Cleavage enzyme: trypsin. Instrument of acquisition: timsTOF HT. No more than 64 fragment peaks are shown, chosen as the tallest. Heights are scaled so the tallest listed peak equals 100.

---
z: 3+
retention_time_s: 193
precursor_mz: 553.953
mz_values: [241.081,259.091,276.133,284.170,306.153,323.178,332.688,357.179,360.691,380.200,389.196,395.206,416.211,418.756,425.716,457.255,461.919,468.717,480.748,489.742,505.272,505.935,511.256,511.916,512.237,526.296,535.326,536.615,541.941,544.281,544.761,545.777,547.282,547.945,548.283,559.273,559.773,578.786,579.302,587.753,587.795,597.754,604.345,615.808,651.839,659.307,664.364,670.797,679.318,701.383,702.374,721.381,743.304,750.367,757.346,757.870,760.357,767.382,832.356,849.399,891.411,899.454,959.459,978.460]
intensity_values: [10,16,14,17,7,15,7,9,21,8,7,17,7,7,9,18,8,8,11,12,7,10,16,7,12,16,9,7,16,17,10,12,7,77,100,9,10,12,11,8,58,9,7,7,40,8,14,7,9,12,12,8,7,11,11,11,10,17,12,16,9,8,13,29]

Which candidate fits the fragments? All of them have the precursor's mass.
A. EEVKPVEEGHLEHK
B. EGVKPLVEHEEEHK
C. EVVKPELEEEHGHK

Result: A, EEVKPVEEGHLEHK. Matched ions (b and y): 7 for A, 1 for B and 3 for C.

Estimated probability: 0.99
Labelled peaks:
548.28 → prec-H2O+++ M+1
547.95 → prec-H2O+++
587.80 → y10++
651.84 → y11++
978.46 → y8
360.69 → y6++
395.21 → y3-H2O
284.17 → y2
259.09 → b2
526.30 → y4
323.18 → y5-H2O++
664.36 → b6-H2O
578.79 → y10-H2O++
241.08 → b2-H2O
416.21 → y7-H2O++
332.69 → b6-H2O++